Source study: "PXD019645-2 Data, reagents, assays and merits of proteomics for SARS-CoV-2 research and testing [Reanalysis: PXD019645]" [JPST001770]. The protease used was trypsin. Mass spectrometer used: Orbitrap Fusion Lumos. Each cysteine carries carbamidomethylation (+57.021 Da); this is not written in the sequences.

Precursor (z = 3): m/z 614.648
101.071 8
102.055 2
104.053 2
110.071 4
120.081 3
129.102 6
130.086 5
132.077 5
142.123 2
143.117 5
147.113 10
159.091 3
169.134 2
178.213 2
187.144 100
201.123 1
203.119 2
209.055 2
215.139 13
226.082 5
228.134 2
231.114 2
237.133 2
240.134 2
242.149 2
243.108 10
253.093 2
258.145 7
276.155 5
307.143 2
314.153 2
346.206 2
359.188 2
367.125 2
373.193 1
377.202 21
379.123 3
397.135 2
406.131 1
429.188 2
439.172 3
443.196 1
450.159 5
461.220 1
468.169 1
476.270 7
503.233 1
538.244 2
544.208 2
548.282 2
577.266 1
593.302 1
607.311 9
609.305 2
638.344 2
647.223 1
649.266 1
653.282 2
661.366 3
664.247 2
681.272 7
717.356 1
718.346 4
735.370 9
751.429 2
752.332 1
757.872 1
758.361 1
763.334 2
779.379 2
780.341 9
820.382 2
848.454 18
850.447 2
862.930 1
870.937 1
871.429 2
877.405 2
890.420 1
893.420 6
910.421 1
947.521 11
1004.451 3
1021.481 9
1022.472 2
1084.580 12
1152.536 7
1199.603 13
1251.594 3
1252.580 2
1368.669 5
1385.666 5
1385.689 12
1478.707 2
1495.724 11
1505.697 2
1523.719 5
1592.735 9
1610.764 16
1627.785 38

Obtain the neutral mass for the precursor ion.
Applying (m/z − 1.00728) × 3 yields 1840.922 Da.

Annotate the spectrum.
[(147.11, "y1 +K"), (276.16, "y2 +E"), (377.20, "y3 +T"), (476.27, "y4 +V"), (607.31, "y5 +M"), (735.37, "y6 +Q"), (848.45, "y7 +L"), (947.52, "y8 +V"), (1084.58, "y9 +H"), (1199.60, "y10 +D"), (1385.69, "y11 +W"), (1627.79, "y13 +NQ"), (870.94, "y14++ +L"), (215.14, "b2 +TL"), (129.10, "y1-H2O"), (130.09, "y1-NH3"), (258.15, "y2-H2O"), (359.19, "y3-H2O"), (717.36, "y6-H2O"), (718.35, "y6-NH3"), (1368.67, "y11-NH3"), (1495.72, "y12-H2O"), (1610.76, "y13-NH3"), (609.31, "b10-H2O++"), (187.14, "a2"), (201.12, "int VT"), (228.13, "int LN"), (231.11, "int MV"), (237.13, "int HV"), (242.15, "int LQ"), (243.11, "int NQ"), (253.09, "int DH"), (429.19, "int NQW"), (439.17, "int WDH"), (538.24, "int WDHV"), (101.07, "Imm-Q"), (102.06, "Imm-E"), (104.05, "Imm-M"), (110.07, "Imm-H"), (159.09, "Imm-W")]

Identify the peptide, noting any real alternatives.
TLNQWDHVLQMVTEK
Certainty: 99%
Close rivals: n/a

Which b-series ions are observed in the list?
b2.